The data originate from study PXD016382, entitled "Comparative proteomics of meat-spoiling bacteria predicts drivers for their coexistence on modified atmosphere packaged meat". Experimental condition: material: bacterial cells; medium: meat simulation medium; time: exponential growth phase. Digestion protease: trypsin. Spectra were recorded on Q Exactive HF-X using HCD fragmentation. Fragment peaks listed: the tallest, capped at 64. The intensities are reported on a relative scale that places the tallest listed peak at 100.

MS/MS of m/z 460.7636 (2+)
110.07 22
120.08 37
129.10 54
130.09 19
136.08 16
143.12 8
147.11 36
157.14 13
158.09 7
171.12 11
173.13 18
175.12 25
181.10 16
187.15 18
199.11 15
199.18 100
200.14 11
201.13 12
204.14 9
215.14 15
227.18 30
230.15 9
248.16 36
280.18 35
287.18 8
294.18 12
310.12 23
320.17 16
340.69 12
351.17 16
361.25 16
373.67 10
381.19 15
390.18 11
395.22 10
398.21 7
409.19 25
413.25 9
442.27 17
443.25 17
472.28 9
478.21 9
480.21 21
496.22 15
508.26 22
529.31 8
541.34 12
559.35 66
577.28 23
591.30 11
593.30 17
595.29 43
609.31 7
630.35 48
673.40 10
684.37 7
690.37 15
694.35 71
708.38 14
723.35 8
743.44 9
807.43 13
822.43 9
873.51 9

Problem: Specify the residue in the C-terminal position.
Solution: K = lysine.

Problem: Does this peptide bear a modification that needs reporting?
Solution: Yes - oxidation on M6.

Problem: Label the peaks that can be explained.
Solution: y1 = 147.11, y2 = 204.14, y3 = 351.17, y5 = 593.30, y6 = 694.35, y7 = 807.43, b2 = 227.18, y1-H2O = 129.10, y1-NH3 = 130.09, y3-CH4SO = 287.18, y5-CH4SO = 529.31, y6-CH4SO = 630.35, y7-CH4SO = 743.44, y7-H2O++ = 395.22, a2 = 199.18, internal IEM(+15.99) = 390.18

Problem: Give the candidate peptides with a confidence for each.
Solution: ILTIEM(+15.99)GK (confidence 99%)
Probable second peptide in the scan: VGDHVSINPTITK (3+, m/z 460.93): y2 = 248.16, y3 = 361.25, b4 = 409.19, b5 = 508.26, y5 = 559.35, b6 = 595.29, b7 = 708.38, y8 = 873.51